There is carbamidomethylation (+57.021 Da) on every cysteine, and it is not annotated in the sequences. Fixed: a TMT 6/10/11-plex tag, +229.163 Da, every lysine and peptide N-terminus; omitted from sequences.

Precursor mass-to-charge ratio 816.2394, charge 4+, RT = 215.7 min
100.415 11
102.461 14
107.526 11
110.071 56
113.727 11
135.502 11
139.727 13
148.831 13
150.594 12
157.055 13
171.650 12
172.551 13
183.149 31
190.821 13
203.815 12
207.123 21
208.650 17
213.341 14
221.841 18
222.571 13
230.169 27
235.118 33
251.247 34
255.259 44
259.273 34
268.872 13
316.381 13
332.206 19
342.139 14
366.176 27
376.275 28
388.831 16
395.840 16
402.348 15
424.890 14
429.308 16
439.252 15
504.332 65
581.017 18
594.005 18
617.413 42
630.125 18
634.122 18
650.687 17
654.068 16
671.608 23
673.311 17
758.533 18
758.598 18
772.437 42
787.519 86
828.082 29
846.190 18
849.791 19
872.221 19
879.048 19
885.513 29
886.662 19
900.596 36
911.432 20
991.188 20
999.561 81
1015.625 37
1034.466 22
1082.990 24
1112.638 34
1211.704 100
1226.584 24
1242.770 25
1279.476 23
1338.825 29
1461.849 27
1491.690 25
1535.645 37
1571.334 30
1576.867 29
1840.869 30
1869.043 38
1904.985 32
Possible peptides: {"GVLGSEINIVHLDPHLPIIDIGILQK": "very high, 99%"}
Chemical formula: C145[13C]8H255N35[15N]2O40; Theoretical neutral mass: 3260.9266 Da; Precursor error: +0.6 ppm; Explained intensity: 39%; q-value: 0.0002; Taxon: Mytilus galloprovincialis; Precursor neutral mass: 3260.928 Da; Order not shown by the fragments: G1-E6, H11-L12, P14-L16, P17-I19, G22-I23
Peak labels:
* 110.071 = imm. H
* 230.169 = intact tag
* 366.176 = internal HLD
* 376.275 = y1
* 439.252 = internal PIID
* 504.332 = y2
* 617.413 = y3
* 772.437 = b6
* 787.519 = y5
* 885.513 = b7
* 900.596 = y6
* 999.561 = b8
* 1015.625 = y7
* 1112.638 = b9
* 1211.704 = b10
* 1338.825 = y10
* 1461.849 = b12
* 1576.867 = b13

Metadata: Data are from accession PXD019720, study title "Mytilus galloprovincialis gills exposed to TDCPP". The sample under study is from Mytilus galloprovincialis. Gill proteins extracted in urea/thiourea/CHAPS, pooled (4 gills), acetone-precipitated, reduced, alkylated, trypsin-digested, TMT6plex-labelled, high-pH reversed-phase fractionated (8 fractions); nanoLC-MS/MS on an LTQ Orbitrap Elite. Cleaved with trypsin. The measurements were made on LTQ Orbitrap Elite.